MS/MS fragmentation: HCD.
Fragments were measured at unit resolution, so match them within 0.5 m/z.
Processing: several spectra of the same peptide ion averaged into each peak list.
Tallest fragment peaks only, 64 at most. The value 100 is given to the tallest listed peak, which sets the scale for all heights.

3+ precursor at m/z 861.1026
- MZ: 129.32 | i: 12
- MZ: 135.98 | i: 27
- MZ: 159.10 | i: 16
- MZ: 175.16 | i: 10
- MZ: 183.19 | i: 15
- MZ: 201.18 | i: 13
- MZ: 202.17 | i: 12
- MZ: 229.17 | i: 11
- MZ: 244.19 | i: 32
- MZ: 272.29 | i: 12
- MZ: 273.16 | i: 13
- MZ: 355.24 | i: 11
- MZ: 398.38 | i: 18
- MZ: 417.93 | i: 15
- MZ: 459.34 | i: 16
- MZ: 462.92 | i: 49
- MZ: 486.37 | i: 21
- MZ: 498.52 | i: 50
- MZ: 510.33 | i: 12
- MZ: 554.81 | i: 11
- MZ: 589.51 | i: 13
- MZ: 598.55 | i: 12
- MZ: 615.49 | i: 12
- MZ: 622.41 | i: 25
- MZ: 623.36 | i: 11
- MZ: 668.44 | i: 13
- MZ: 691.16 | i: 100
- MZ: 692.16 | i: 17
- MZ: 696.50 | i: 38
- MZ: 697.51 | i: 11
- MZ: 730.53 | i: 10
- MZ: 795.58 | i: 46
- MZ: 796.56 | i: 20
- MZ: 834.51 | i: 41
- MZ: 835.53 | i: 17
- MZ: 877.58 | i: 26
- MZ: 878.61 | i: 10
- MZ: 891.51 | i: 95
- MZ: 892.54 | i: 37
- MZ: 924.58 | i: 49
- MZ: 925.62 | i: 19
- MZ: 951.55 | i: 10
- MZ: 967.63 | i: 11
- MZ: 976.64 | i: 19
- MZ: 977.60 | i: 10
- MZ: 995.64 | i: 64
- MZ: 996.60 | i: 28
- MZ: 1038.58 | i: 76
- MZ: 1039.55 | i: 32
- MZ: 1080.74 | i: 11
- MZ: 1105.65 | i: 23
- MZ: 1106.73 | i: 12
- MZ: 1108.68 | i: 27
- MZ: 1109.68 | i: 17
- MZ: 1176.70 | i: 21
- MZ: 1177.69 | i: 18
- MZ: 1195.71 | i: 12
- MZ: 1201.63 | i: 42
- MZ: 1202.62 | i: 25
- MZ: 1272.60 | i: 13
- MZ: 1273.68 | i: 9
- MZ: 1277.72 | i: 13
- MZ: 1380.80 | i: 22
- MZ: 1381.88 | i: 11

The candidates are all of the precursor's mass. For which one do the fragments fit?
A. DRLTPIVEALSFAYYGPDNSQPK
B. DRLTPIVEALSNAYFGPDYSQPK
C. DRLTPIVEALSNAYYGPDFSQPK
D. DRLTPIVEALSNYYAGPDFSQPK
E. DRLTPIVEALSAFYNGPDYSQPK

It's B: DRLTPIVEALSNAYFGPDYSQPK. The counts of b and y ions that match are 16 for A, 25 for B, 21 for C, 18 for D and 20 for E.

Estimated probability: 0.99
Peak labels:
244.19  y2 or a2
272.29  b2
355.24  y3-NH3
398.38  b7^2
417.93  y7^2
459.34  y4
462.92  b8^2
486.37  b4
498.52  b9^2
554.81  b10^2
589.51  b11-H2O^2
598.55  b11^2
622.41  y5
623.36  y5 13C
691.16  b13^2
696.50  b6
697.51  b6 13C
795.58  b7
796.56  b7 13C
834.51  y7
835.53  y7 13C
891.51  y8
892.54  y8 13C
924.58  b8
925.62  b8 13C
967.63  a9
995.64  b9
996.60  b9 13C
1038.58  y9
1039.55  y9 13C
1080.74  a10
1105.65  b20^2
1108.68  b10
1109.68  b10 13C
1195.71  b11
1201.63  y10
1202.62  y10 13C
1272.60  y11
1273.68  y11 13C
1380.80  b13
1381.88  b13 13C